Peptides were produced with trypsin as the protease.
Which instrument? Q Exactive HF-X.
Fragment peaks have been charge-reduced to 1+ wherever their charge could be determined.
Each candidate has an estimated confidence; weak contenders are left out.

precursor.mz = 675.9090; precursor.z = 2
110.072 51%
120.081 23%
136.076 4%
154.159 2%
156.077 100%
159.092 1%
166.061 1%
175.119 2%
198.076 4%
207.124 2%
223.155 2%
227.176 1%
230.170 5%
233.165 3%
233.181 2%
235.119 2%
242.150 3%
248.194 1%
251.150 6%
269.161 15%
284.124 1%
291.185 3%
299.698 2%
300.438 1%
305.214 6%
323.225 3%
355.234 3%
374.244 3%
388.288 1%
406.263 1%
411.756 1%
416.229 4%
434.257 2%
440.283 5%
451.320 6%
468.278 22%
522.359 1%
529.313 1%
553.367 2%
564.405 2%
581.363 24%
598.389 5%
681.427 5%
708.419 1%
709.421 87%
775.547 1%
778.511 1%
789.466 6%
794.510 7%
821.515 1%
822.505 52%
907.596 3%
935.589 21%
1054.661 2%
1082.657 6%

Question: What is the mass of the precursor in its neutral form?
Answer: The expression (m/z − 1.00728) × 2 evaluates to 1349.803 Da.

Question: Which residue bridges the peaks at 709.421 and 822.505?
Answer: The separation is 113.084, consistent with leucine or isoleucine (L/I) at residue mass 113.084.

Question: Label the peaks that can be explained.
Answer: Imm-H = 110.07, Imm-F = 120.08, Imm-Y = 136.08, y1 = 156.08, internal II = 227.18, internal LQ = 242.15, y2-H2O = 251.15, y2 = 269.16, whole tag = 305.21, internal LQI = 355.23, internal IIF = 374.24, y3 = 416.23, a1 = 440.28, b1 = 468.28, y4 = 529.31, a2 = 553.37, b2 = 581.36, a3 = 681.43, b3 = 709.42, a4 = 794.51, b4 = 822.51, a5 = 907.60, b5 = 935.59, a6 = 1054.66, b6 = 1082.66

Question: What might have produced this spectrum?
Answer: (tmtpro)-YLQIIFLH (0.99)

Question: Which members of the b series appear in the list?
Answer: b1, b2, b3, b4, b5 and b6.

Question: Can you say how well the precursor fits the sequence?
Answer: Taking 675.9089 as the calculated m/z, the error equals +0.2 ppm.

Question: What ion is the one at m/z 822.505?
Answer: Assignment for m/z 822.505: b4, i.e. the first 4 residues (YLQI), charge 1+.